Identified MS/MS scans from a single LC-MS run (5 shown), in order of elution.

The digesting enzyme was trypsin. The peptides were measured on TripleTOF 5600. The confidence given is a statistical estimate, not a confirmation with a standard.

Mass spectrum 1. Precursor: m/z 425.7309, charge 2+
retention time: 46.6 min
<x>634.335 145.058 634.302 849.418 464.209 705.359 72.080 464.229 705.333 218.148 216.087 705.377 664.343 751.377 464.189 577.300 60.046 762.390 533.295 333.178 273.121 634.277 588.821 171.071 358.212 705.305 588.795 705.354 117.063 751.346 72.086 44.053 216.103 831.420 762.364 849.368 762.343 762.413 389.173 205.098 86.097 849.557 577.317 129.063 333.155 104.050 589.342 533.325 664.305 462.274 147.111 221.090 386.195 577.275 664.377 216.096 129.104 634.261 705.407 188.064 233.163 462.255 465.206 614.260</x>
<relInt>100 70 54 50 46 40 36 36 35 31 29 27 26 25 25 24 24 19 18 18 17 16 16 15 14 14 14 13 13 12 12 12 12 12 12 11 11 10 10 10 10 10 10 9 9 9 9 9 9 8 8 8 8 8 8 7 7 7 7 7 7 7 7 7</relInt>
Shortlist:
* VSMATVSR: strong
Precursor error: +11.1 ppm | Share of listed intensity explained: 13% | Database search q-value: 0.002 | Residues the ladder does not order: T5-R8
Ion assignments: immonium S = 60.046; immonium V = 72.080; immonium M = 104.050; b(4) = 389.173; y(4) = 462.274; y(5) = 533.295; y(6) = 664.343; y(7) = 751.377

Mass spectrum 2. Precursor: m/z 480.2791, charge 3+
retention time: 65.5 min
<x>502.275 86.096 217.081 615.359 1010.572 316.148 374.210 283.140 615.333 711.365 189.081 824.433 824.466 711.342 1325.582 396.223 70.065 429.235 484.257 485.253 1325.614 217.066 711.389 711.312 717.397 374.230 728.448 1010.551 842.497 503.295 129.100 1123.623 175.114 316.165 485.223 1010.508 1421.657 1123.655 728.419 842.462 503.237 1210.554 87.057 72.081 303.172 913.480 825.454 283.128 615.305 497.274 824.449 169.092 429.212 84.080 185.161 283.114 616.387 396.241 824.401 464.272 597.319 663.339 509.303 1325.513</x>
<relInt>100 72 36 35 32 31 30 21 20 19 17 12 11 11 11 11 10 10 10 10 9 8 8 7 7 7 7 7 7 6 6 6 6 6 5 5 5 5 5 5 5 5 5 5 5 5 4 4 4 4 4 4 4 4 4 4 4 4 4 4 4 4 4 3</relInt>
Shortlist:
* SEVLPANLLQAQR: very strong
Precursor error: +14.9 ppm | Share of listed intensity explained: 69% | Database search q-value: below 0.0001 | Residues the ladder does not order: S1-E2, P5-A6
Ion assignments: immonium P = 70.065; immonium V = 72.081; immonium L/I = 86.096; immonium N = 87.057; y(1) = 175.114; a(2) = 189.081; b(2) = 217.081; internal-PAN = 283.140; y(2) = 303.172; b(3) = 316.148; y(3) = 374.210; internal-LPAN = 396.223; b(4) = 429.235; y(4)-H2O = 484.257; y(4)-NH3 = 485.253; y(9)-NH3++ = 497.274; y(4) = 502.275; internal-PANLL = 509.303; b(6) = 597.319; y(5) = 615.359; b(7) = 711.365; y(6)-NH3 = 711.389; y(6) = 728.448; b(8) = 824.449; y(7)-NH3 = 825.454; y(7) = 842.497; y(9) = 1010.572; y(10) = 1123.655

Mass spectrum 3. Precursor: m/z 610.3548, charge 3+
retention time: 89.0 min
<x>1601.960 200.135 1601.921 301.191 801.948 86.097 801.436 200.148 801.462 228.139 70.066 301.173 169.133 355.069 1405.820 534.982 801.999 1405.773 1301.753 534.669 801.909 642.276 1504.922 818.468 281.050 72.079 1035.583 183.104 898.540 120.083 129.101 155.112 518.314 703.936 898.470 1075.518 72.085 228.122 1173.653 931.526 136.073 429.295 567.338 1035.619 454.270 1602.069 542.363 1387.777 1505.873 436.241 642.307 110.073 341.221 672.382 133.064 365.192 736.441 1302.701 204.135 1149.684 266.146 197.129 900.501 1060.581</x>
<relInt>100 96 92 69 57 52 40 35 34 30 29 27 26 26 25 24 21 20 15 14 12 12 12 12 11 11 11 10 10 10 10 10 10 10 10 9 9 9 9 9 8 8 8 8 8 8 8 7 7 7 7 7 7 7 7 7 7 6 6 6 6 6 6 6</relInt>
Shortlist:
* NIPVGTVIHNIELKPGK: very strong
Precursor error: -7.9 ppm | Share of listed intensity explained: 48% | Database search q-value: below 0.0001 | Residues the ladder does not order: N1-I2, G5-I8, N10-E12, G16-K17
Ion assignments: immonium P = 70.066; immonium V = 72.079; immonium L/I = 86.097; immonium H = 110.073; y(1)-H2O = 129.101; internal-PV-CO = 169.133; internal-PV = 197.129; a(2) = 200.135; y(2) = 204.135; b(2) = 228.139; y(3) = 301.191; internal-IHN = 365.192; y(4) = 429.295; internal-PVGTV = 454.270; y(9)++ = 518.314; y(5) = 542.363; y(15)++ = 801.462; y(8) = 898.540; b(9) = 931.526; y(9) = 1035.583; y(13)-H2O = 1387.777; y(13) = 1405.820; y(14) = 1504.922; y(15) = 1601.921

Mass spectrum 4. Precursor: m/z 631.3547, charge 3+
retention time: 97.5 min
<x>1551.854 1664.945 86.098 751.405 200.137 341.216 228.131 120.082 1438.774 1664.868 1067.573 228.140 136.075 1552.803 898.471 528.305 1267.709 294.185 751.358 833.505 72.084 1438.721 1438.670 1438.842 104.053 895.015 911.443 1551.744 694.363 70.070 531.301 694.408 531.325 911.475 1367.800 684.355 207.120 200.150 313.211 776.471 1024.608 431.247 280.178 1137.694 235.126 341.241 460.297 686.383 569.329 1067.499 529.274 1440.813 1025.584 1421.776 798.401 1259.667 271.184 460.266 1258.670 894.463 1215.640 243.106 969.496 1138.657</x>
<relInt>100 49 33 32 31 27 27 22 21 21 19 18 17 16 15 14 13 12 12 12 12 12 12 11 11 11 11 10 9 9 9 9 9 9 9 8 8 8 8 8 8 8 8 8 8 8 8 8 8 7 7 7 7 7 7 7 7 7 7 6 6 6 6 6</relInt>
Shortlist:
* NLILATGSRPVEIPHFK: strong
Precursor error: -13.6 ppm | Share of listed intensity explained: 43% | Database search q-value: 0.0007 | Residues the ladder does not order: N1-L2, T6-I13, F16-K17
Ion assignments: immonium V = 72.084; immonium L/I = 86.098; immonium F = 120.082; a(2) = 200.137; b(2) = 228.131; y(2) = 294.185; a(3) = 313.211; b(3) = 341.216; y(3) = 431.247; y(4) = 528.305; y(12)++ = 684.355; y(13)-NH3 = 1421.776; y(13) = 1438.774; y(14) = 1551.854; y(15) = 1664.945

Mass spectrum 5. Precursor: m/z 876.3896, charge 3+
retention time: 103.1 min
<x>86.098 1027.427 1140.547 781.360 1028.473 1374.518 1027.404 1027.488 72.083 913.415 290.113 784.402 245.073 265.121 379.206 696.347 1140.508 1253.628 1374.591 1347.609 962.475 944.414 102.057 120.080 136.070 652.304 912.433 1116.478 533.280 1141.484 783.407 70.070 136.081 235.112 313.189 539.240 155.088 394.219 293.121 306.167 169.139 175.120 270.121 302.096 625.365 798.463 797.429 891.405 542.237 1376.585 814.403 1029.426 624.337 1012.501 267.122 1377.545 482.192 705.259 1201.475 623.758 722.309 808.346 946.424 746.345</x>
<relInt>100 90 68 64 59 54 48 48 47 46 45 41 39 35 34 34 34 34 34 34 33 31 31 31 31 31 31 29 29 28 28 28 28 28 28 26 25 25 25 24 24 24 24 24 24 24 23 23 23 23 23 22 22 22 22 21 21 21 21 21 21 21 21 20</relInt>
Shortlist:
* MVHNGIEYGDEELIDESYNIMR: very strong
Precursor error: -8.0 ppm | Share of listed intensity explained: 40% | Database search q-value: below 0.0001 | Residues the ladder does not order: M1-G5, G9-D10, N19-I20
Ion assignments: immonium V = 72.083; immonium L/I = 86.098; immonium E = 102.057; y(1) = 175.120; b(5)++ = 270.121; internal-GDE = 302.096; y(2) = 306.167; y(4) = 533.280; b(5) = 539.240; a(6) = 624.337; b(6) = 652.304; y(5) = 696.347; b(7) = 781.360; y(6) = 783.407; y(7) = 912.433; b(8) = 944.414; y(8) = 1027.427; b(10) = 1116.478; y(9) = 1140.547; y(10) = 1253.628; b(12) = 1374.591